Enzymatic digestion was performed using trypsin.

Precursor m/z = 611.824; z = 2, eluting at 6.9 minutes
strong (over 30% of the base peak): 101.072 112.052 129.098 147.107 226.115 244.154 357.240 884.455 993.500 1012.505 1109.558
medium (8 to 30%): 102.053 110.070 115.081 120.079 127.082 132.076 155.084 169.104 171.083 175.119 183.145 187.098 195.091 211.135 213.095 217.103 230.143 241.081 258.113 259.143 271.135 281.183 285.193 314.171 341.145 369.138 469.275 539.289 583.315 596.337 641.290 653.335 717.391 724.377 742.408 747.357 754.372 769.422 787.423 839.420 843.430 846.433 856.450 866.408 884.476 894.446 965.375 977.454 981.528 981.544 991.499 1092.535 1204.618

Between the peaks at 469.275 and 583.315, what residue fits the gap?
It works out to 114.040, which fits asparagine (N) (residue mass 114.043).

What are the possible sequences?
{"LPQDSVNPQPK": "90%"}

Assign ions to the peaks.
469.275 y(4); 583.315 y(5); 769.422 y(7); 884.455 y(8); 1012.505 y(9); 1109.558 y(10); 754.372 b(7); 1092.535 y(10)-NH3; 101.072 immonium Q

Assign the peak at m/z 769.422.
m/z 769.422, ion y(7), the last 7 residues (SVNPQPK), charge 1+.

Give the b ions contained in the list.
b7.